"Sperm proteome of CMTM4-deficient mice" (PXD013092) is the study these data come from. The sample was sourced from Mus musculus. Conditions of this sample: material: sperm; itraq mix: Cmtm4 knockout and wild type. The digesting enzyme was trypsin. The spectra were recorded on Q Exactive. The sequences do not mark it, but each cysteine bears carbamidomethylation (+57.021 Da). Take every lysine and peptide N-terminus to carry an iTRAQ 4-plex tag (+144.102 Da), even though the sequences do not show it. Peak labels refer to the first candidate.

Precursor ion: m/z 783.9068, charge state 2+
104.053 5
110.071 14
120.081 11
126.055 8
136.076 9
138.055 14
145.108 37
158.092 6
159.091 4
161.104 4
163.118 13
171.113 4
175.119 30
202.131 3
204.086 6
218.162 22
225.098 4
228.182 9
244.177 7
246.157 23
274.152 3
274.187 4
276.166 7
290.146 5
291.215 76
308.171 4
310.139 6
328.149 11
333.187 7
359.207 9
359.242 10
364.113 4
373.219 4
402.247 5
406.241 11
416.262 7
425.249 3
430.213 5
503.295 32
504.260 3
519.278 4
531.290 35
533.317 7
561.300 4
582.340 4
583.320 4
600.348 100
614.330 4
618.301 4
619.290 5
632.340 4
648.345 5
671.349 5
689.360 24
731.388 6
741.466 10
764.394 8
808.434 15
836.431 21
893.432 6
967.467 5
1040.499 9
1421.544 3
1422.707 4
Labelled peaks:
  291.22 y1 +K
  406.24 y2 +D
  503.30 y3 +P
  600.35 y4 +P
  731.39 y5 +M
  246.16 b1 +T
  359.24 b2 +L
  416.26 b3 +G
  531.29 b4 +D
  632.34 b5 +T
  689.36 b6 +G
  836.43 b7 +F
  967.47 b8 +M
  274.19 y1-17
  582.34 y4-18
  583.32 y4-17
  614.33 b5-18
  671.35 b6-18
  218.16 a1
  808.43 a7
  171.11 int. LG
  310.14 int. PPD
  104.05 imm. M
  120.08 imm. F
  145.11 intact tag
Candidate: TLGDTGFMPPDK
Posterior probability: 99%
PTMs: only the fixed ones
Chemical formula: C64[13C]6H111N15[15N]2O21S
Mass error: -0.8 ppm
Protein match: Serine/threonine-protein phosphatase PGAM5, mitochondrial (Pgam5, Q8BX10)
Residues: 273-284
Observed mass: 1565.799 Da
Residues whose order the peaks leave open: none